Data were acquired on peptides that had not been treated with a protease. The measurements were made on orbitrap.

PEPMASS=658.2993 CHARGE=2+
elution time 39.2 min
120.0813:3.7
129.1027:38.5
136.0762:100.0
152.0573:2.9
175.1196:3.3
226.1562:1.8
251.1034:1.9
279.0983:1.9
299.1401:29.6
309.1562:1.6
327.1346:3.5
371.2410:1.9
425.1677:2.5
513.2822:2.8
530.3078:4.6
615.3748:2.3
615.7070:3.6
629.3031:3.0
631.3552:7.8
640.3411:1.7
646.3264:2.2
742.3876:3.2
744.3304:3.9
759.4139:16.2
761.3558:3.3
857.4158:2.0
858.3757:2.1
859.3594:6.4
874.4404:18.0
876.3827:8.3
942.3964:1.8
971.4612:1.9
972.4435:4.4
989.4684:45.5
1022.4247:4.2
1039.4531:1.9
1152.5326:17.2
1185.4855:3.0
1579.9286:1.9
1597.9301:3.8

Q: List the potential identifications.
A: YYDDQTRQNI (confident)

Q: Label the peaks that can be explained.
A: 136.0762 [immonium Y], 989.4684 [y8], 299.1401 [a2], 874.4404 [y7], 1152.5326 [y9], 759.4139 [y6], 631.3552 [y5], 530.3078 [y4], 972.4435 [y8-NH3], 327.1346 [b2], 742.3876 [y6-NH3], 513.2822 [y4-NH3], 857.4158 [y7-NH3], 279.0983 [internal-YD], 251.1034 [internal-YD-CO], 971.4612 [y8-H2O], 942.3964 [b7]

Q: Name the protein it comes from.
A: Pleckstrin homology domain-containing family B member 2 (PLEKHB2, Q96CS7), residues 34 to 43.

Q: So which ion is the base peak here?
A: m/z 136.0762 is identified as immonium Y, representing the immonium ion of tyrosine.